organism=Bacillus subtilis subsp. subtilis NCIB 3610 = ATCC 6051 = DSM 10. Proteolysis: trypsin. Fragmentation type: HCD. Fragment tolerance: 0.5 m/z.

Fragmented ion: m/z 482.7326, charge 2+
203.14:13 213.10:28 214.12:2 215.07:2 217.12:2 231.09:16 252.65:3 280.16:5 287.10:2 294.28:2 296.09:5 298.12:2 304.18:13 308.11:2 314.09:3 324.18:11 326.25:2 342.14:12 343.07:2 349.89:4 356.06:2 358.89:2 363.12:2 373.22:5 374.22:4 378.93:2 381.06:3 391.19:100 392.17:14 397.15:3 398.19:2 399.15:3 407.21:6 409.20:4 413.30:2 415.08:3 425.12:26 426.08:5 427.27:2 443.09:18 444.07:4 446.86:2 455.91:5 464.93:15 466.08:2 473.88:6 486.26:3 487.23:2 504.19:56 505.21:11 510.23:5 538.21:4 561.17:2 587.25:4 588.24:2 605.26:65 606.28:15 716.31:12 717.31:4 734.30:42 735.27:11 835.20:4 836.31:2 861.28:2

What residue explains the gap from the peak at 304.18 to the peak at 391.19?
The gap comes to 87.01. The residue that fits is serine (S), residue mass 87.03.

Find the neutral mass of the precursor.
First m/z − 1.00728, then × 2: 963.451 Da.

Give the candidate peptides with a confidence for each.
- ETETLSER (0.99)

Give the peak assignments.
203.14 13 a2
213.10 28 b2-18
214.12 2 none
215.07 2 none
217.12 2 none
231.09 16 b2
252.65 3 y4(2+)
280.16 5 none
287.10 2 y2-17
294.28 2 none
296.09 5 none
298.12 2 none
304.18 13 y2
308.11 2 none
314.09 3 none
324.18 11 none
326.25 2 none
342.14 12 b3-18
343.07 2 none
349.89 4 none
356.06 2 none
358.89 2 none
363.12 2 none
373.22 5 y3-18
374.22 4 none
378.93 2 none
381.06 3 none
391.19 100 y3
392.17 14 y3+i
397.15 3 none
398.19 2 none
399.15 3 none
407.21 6 none
409.20 4 none
413.30 2 none
415.08 3 none
425.12 26 none
426.08 5 none
427.27 2 none
443.09 18 b4-18
444.07 4 b4-18+i
446.86 2 none
455.91 5 none
464.93 15 none
466.08 2 none
473.88 6 none
486.26 3 y4-18
487.23 2 none
504.19 56 y4
505.21 11 y4+i
510.23 5 none
538.21 4 none
561.17 2 none
587.25 4 y5-18
588.24 2 none
605.26 65 y5
606.28 15 y5+i
716.31 12 y6-18
717.31 4 none
734.30 42 y6
735.27 11 y6+i
835.20 4 none
836.31 2 none
861.28 2 none

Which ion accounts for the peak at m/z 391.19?
m/z 391.19 is y3: the last 3 residues (SER), charge 1+.

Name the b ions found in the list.
b2.

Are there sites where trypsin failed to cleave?
Missed cleavages: none.